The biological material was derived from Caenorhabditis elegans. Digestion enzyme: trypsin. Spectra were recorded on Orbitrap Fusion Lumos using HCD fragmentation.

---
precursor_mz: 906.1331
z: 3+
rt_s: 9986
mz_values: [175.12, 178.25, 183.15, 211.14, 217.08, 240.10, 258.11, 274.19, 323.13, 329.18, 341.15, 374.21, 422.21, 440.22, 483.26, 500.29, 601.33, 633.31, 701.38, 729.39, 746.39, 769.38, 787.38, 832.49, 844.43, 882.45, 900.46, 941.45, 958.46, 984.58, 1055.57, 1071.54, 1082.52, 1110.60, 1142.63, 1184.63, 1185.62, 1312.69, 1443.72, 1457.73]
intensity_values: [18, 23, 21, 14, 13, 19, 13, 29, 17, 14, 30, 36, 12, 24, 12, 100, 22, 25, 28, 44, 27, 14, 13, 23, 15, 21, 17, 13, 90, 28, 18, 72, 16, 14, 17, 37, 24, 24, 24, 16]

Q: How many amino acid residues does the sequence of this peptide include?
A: A total of 23 residues.

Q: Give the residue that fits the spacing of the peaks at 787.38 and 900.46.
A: The gap comes to 113.08. The residue that fits is leucine or isoleucine (L/I), residue mass 113.08.

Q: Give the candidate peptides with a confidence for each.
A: EQTVSELLPIYMQLLNDQTPEVR - almost certain

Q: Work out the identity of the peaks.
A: 175.12 = y1; 183.15 = int LP-CO; 211.14 = int LP; 217.08 = int SE; 240.10 = b2-H2O; 258.11 = b2; 274.19 = y2; 329.18 = int QTV; 341.15 = b3-H2O; 374.21 = int PIY; 440.22 = b4-H2O; 483.26 = y4-NH3; 500.29 = y4; 601.33 = y5; 633.31 = int PIYMQ; 729.39 = y6; 746.39 = int PIYMQL; 769.38 = b7-H2O; 787.38 = b7; 844.43 = y7; 882.45 = b8-H2O; 900.46 = b8; 958.46 = y8; 1071.54 = y9; 1110.60 = b10; 1184.63 = y10; 1312.69 = y11; 1443.72 = y12

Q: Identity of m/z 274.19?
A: The ion y2 gives the peak at m/z 274.19; it corresponds to the last 2 residues (VR), charge 1+.

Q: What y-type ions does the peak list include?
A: y1, y2, y4, y5, y6, y7, y8, y9, y10, y11 and y12.

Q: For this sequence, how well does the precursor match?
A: Theoretical m/z = 906.1336, thus error = -0.5 ppm.

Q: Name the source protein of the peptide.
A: Probable serine/threonine-protein phosphatase PP2A regulatory subunit (paa-1, Q09543), residues 361 to 383.